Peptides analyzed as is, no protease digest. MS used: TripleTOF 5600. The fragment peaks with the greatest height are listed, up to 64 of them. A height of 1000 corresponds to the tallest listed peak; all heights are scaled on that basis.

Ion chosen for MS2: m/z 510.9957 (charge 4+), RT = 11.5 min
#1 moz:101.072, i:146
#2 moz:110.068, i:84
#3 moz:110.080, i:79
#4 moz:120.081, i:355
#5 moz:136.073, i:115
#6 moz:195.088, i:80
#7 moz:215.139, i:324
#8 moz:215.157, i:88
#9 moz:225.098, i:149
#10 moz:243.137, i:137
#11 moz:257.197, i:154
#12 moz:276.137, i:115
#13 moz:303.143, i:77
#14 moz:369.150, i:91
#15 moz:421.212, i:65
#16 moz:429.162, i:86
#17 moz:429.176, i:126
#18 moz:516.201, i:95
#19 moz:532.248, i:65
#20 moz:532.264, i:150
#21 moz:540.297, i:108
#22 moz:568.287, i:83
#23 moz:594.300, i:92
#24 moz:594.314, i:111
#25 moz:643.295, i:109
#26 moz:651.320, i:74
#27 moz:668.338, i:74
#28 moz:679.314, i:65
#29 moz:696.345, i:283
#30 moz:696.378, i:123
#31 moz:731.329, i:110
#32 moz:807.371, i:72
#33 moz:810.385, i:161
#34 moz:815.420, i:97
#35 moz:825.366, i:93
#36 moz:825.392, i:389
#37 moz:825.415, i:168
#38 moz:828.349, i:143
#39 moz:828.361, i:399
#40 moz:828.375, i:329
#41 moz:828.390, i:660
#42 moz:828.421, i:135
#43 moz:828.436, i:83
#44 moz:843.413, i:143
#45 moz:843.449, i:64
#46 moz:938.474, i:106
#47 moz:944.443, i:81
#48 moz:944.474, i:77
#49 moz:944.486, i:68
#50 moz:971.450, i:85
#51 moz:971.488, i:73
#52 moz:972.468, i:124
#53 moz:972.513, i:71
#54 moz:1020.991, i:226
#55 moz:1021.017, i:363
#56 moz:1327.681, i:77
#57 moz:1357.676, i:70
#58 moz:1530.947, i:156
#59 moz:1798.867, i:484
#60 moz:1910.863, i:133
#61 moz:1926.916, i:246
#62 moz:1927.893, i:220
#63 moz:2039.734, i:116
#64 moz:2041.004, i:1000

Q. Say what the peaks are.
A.
429.176 → y4+
516.201 → y5+ +S
731.329 → y7+ +SK
828.390 → y8+ +P
1798.867 → y15+
1927.893 → y16+ +E
643.295 → y16+++
243.137 → b2+ +LE
810.385 → b6+
938.474 → b7+ +Q
1910.863 → y16-NH3+
215.139 → a2+
1020.991 → prec++
2041.004 → prec+
369.150 → internal-SHGS
568.287 → internal-YRTF
594.300 → internal-PSKSHG
101.072 → Q immonium
120.081 → F immonium
136.073 → Y immonium

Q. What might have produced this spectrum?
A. LEYRTFQFQPSKSHGSE [0.99]

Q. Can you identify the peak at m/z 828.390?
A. m/z 828.390 is identified as y8+, representing the last 8 residues (PSKSHGSE), charge 1+.